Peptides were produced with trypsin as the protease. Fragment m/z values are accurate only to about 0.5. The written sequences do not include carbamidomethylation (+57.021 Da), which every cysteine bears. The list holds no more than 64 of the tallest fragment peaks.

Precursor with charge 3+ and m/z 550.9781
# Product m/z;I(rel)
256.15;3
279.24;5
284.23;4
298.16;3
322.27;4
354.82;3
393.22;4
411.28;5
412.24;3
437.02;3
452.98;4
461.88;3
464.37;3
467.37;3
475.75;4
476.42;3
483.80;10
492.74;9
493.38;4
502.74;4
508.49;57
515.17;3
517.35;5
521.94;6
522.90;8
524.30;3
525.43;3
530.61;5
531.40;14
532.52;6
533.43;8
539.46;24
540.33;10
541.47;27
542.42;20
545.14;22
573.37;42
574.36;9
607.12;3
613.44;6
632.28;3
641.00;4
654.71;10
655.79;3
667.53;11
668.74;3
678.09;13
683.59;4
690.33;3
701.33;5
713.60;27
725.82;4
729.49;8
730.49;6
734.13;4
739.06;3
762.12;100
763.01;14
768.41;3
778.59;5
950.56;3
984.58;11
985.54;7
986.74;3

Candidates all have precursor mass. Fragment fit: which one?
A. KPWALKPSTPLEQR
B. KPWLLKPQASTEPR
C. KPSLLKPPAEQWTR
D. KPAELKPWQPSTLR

It is D, KPAELKPWQPSTLR. Matched fragment ions of the b and y series: 7 for A, 8 for B, 10 for C and 15 for D.

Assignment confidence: high, 99%
Peaks accounted for: 573.37: y5; 701.33: y6; 984.58: y8; 492.74: y8(2+); 613.44: y10(2+); 678.09: y11(2+); 713.60: y12(2+); 762.12: y13(2+); 508.49: y13(3+); 539.46: b5; 667.53: b6; 950.56: b8; 739.06: b13(2+); 483.80: y8-H2O(2+); 279.24: b3-H2O; 545.14: precursor-H2O(3+); 540.33: b5 M+1; 574.36: y5 M+1; 985.54: y8 M+1